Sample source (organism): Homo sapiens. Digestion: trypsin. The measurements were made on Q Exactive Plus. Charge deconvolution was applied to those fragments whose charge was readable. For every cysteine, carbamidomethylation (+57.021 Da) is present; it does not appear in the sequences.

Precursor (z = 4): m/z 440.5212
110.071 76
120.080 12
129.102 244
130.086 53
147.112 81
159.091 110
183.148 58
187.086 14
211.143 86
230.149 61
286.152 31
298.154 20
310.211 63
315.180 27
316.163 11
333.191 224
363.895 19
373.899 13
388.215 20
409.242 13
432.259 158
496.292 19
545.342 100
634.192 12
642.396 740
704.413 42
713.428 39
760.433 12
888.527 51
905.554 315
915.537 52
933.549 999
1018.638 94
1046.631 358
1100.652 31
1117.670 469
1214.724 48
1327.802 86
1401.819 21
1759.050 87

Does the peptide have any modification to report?
No, none to report.

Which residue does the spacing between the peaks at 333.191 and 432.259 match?
A gap of 99.068 fits valine (V), residue mass 99.068.

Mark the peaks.
933.55	b8
642.40	y5
1117.67	b10
1046.63	b9
905.55	a8
129.10	y1-H2O
333.19	y2
432.26	y3
159.09	W immonium
545.34	y4
1018.64	a9
1759.05	precursor
211.14	PL internal
1327.80	b12
147.11	y1
110.07	H immonium
310.21	PLV internal
230.15	b2
183.15	PL-CO internal
130.09	y1-NH3
915.54	b8-H2O
1214.72	b11
713.43	y6
1100.65	b10-NH3
286.15	VW internal
315.18	y2-H2O
1401.82	y12
496.29	PLVW internal
316.16	y2-NH3

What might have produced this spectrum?
TKKPLDLHLAPLVWK
Estimated probability: 99%